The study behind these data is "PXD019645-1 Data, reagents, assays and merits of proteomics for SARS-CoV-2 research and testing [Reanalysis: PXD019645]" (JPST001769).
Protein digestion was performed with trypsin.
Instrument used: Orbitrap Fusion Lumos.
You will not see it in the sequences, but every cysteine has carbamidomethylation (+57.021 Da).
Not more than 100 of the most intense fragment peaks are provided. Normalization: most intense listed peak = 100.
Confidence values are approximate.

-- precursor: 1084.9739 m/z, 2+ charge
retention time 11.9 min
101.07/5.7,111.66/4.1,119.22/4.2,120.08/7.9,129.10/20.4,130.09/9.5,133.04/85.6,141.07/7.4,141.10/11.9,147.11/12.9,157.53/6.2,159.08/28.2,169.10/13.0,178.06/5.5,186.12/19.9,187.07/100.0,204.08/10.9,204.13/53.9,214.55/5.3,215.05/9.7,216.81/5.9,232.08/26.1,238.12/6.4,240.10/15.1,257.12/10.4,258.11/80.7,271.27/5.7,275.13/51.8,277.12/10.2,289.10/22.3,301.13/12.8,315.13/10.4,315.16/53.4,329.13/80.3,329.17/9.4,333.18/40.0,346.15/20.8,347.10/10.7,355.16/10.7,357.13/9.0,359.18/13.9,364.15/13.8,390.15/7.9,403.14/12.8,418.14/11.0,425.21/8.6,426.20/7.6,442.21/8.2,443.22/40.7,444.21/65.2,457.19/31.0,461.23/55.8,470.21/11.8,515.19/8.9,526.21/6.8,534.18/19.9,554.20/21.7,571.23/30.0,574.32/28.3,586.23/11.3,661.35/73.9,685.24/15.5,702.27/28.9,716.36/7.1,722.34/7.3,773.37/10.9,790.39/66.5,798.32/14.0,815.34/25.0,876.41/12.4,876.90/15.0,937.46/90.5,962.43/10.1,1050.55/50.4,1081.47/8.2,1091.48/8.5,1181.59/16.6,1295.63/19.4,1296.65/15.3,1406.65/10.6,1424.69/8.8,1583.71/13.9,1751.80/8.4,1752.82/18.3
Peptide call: GEACPACQNMLFESIQEGK
Chance of being right: 0.99
Close rivals: none
Elemental formula: C89H141N25O32S3
Calculated mass: 2167.9337 Da
Bond coverage: 16 of 18
Neutral mass: 2167.933 Da
Residues whose order the peaks leave open: G1-E2, C7-Q8
What each peak is:
  101.07 imm Q
  120.08 imm F
  129.10 y1-H2O
  130.09 y1-NH3
  133.04 imm C(cam)
  141.10 int PA-CO
  147.11 y1
  159.08 a2
  169.10 int PA
  186.12 y2-H2O
  187.07 b2
  204.08 int AC-CO
  204.13 y2
  232.08 int AC
  240.10 b3-H2O
  258.11 b3
  277.12 int FE
  289.10 int CQ
  315.13 int QEG
  315.16 y3-H2O
  329.13 int ACP
  333.18 y3
  359.18 int NML
  364.15 int FES
  403.14 int CQN
  418.14 b4
  443.22 y4-H2O
  444.21 y4-NH3
  457.19 int PACQ
  461.23 y4
  515.19 b5
  534.18 int CQNM
  571.23 int PACQN
  574.32 y5
  586.23 b6
  661.35 y6
  702.27 int PACQNM
  773.37 y7-NH3
  790.39 y7
  876.41 y15^2
  876.90 y15^2+i
  937.46 y8
  1050.55 y9
  1181.59 y10
  1295.63 y11
  1406.65 y12-NH3
  1583.71 y13
  1751.80 y15